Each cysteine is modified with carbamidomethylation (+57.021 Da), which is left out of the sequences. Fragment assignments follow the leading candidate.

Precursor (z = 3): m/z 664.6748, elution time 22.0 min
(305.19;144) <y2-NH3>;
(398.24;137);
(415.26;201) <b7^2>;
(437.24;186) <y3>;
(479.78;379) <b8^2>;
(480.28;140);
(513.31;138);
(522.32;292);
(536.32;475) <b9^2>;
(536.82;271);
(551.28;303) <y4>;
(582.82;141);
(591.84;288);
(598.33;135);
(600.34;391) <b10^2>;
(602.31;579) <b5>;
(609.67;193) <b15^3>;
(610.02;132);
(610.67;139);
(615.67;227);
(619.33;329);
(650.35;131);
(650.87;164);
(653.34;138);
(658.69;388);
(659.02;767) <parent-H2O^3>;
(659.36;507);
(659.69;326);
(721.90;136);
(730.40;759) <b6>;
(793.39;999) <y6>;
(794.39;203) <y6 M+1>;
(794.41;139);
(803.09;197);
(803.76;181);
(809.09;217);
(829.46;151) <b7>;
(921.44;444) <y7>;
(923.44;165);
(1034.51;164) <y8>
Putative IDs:
- TRTNEKVELQELNDRF - 99%
PTMs: none
Theoretical neutral mass: 1991.0072 Da
Mass error: -2.3 ppm
Bond coverage: 9 of 15
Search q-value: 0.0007
Precursor neutral mass: 1991.003 Da
Peptide ends: one end was not made by the enzyme
Order taken from the database: T1-E5, E11-L12, D14-R15

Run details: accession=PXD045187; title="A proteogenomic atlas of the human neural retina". Species of origin: Homo sapiens. Proteins were digested with chymotrypsin. MS/MS acquired on timsTOF Pro 2. Fragments were measured at unit resolution, so match them within 0.5 m/z.